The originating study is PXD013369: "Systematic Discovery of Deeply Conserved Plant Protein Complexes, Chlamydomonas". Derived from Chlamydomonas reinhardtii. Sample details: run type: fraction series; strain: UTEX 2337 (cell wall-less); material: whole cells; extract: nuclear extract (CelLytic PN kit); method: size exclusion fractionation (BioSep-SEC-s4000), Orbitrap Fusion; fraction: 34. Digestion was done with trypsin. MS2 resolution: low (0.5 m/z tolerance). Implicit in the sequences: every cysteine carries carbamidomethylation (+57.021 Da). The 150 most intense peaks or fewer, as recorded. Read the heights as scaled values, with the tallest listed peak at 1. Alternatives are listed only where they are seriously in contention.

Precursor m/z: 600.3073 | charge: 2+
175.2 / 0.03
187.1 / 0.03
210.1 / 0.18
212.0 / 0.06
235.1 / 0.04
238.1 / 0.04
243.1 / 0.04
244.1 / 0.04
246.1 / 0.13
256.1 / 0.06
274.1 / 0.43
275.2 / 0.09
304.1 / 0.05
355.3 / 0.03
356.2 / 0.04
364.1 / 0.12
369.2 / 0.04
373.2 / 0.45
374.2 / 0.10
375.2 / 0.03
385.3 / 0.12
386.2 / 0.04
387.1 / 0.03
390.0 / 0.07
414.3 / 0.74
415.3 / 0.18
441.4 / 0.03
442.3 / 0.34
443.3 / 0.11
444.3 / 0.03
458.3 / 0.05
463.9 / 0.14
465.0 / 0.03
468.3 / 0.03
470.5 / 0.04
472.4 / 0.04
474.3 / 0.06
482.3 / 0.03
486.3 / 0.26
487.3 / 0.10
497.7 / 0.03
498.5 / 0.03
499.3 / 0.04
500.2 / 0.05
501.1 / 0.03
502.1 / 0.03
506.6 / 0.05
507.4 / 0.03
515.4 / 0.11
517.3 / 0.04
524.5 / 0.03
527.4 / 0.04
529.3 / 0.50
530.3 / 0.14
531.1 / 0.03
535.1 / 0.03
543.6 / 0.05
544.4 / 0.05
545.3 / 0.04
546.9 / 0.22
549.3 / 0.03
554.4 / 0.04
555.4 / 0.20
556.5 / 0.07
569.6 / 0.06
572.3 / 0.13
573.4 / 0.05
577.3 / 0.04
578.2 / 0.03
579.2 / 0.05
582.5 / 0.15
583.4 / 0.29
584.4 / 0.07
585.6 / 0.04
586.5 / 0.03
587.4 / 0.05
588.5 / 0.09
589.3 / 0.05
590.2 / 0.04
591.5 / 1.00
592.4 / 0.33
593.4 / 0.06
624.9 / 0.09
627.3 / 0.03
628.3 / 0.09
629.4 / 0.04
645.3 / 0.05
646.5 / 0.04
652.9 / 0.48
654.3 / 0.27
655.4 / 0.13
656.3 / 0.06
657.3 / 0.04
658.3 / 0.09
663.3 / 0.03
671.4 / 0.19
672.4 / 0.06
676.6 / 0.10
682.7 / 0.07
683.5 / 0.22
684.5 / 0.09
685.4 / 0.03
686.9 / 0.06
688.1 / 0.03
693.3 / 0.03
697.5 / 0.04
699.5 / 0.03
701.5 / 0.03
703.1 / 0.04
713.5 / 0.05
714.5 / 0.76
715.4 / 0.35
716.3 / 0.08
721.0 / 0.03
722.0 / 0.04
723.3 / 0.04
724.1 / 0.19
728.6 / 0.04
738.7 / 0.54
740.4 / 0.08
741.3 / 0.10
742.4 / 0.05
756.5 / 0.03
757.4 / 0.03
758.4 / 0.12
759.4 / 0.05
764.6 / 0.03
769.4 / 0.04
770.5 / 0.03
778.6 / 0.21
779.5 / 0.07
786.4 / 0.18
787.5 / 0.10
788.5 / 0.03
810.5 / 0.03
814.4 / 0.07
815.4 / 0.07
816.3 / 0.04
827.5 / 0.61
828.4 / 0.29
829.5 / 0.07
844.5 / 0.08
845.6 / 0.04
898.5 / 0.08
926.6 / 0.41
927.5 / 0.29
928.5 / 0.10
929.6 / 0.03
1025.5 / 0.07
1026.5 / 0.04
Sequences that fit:
1. SWVLNADPAAR (prob. 0.99)
Molecular formula: C53H82N16O16
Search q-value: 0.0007
Protein: Uncharacterized protein (CHLRE_17g709700v5, A0A2K3CPH0)
Residues: 156-166
Protein's organism: Chlamydomonas reinhardtii
Measured neutral mass: 1198.600 Da
Assignments:
y1 175.2
a2 or y2 246.1
b2-18 256.1
b2 274.1
b3-18 355.3
b3 373.2
b3 isotope 374.2
y4 414.3
y4 isotope 415.3
a4 458.3
y9^2+ 463.9
b4-18 468.3
b4 486.3
b4 isotope 487.3
y5 529.3
y5 isotope 530.3
a5 572.3
b5-17 or y6-17 583.4
precursor-18^2+ 591.5
b6-17 654.3
b6-17 isotope 655.4
b6 671.4
b6 isotope 672.4
y7 714.5
y7 isotope 715.4
a7 758.4
b7-17 769.4
b7 786.4
b7 isotope 787.5
y8 827.5
y8 isotope 828.4
y9 926.6
y9 isotope 927.5
b10 1025.5
b10 isotope 1026.5